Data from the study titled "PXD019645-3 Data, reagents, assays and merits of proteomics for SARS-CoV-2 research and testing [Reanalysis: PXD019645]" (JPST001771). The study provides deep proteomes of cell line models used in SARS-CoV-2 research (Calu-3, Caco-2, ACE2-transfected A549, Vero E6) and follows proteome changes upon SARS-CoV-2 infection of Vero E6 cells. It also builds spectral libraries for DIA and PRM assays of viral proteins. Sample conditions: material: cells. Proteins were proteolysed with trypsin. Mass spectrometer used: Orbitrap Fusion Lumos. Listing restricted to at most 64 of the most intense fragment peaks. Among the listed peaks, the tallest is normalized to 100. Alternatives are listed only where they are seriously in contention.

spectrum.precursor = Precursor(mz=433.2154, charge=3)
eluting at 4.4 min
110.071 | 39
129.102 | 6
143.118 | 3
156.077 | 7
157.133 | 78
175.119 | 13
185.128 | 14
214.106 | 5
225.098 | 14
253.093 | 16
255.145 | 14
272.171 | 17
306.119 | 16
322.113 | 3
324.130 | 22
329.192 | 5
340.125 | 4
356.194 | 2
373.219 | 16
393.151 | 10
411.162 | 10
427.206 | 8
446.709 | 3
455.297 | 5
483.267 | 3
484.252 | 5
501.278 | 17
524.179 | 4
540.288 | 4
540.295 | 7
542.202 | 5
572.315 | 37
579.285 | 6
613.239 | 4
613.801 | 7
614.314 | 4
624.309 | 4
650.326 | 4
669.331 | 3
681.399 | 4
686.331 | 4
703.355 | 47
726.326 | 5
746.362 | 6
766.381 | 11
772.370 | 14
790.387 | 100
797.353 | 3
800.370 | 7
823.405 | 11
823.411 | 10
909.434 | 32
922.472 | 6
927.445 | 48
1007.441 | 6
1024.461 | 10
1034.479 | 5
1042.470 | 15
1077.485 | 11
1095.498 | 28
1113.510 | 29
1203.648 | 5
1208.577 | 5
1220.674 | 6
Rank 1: ALADHSMAQTPR
Conf.: 0.99
Could also be: none close
PTMs: none; Formula: C53H88N18O18S; Monoisotopic mass: 1296.6245 Da; Matched intensity: 77%; Bond coverage: 11 of 11; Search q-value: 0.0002; Neutral mass: 1296.624 Da; Residues whose order the peaks leave open: none
Fragment matches:
m/z 790.387: y7
m/z 157.133: a2
m/z 927.445: y8
m/z 703.355: y6
m/z 110.071: H immonium
m/z 572.315: y5
m/z 909.434: y8-H2O
m/z 1113.510: y10
m/z 1095.498: y10-H2O
m/z 324.130: int(ADH)
m/z 272.171: y2
m/z 501.278: y4
m/z 373.219: y3
m/z 253.093: int(DH)
m/z 1042.470: y9
m/z 255.145: y2-NH3
m/z 772.370: y7-H2O
m/z 225.098: int(HS)
m/z 185.128: b2
m/z 175.119: y1
m/z 411.162: int(ADHS)
m/z 1024.461: y9-H2O
m/z 613.801: y11++
m/z 1208.577: y11-H2O
m/z 484.252: y4-NH3
m/z 726.326: b7
m/z 686.331: y6-NH3
m/z 340.125: int(DHS)
m/z 322.113: int(DHS-H2O)
m/z 483.267: y4-H2O
m/z 797.353: b8
m/z 356.194: y3-NH3